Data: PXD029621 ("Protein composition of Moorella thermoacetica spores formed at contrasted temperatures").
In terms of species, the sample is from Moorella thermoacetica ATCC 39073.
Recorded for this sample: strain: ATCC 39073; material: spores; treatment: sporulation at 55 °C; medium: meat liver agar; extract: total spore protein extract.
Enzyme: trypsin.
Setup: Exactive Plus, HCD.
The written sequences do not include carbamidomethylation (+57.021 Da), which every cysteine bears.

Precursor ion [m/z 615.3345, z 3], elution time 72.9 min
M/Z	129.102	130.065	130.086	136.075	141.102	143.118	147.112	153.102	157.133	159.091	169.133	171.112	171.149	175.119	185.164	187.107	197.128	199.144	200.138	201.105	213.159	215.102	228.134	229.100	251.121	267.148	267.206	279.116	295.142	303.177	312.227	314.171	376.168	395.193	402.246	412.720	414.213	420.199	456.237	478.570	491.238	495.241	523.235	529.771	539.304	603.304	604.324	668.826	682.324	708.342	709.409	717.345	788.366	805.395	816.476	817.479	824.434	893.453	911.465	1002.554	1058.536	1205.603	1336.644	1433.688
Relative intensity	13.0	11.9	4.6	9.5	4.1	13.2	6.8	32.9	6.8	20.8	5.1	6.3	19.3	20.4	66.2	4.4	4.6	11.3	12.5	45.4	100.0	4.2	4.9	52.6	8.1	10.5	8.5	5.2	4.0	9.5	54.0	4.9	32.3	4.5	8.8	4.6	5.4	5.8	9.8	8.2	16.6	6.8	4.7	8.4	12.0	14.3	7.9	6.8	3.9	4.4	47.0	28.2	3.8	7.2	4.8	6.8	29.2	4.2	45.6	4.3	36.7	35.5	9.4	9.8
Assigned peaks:
175.119  y1 +R
303.177  y2 +Q
402.246  y3 +V
539.304  y4 +H
709.409  y6 +GL
824.434  y7 +N(deam)
412.720  y7²⁺
911.465  y8 +S
456.237  y8²⁺
1058.536  y9 +F
529.771  y9²⁺
1205.603  y10 +F
603.304  y10²⁺
1336.644  y11 +M
668.826  y11²⁺
1433.688  y12 +P
717.345  y12²⁺
213.159  b2 +IV
312.227  b3 +V
893.453  y8-H2O
708.342  y12-H2O²⁺
1002.554  b9-H2O
185.164  a2
143.118  GL-CO internal
169.133  VP-CO internal
171.112  GL internal
171.149  VV-CO internal
197.128  VP internal
199.144  VV internal
200.138  VQ-CO internal
201.105  PM-CO internal
228.134  VQ internal
229.100  PM internal
251.121  MF-CO internal
267.148  FF-CO internal
279.116  MF internal
295.142  FF internal
376.168  PMF internal
523.235  PMFF internal
Sequences that fit:
1. IVVVPMFFSN(deam)GLHVQR (confidence 99%)
Mods: deamidation on N10
Chemical formula: C86H134N22O21S
Explained intensity: 79%
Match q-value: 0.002
Neutral mass: 1842.982 Da
Residues whose order the peaks leave open: I1-V2, G11-L12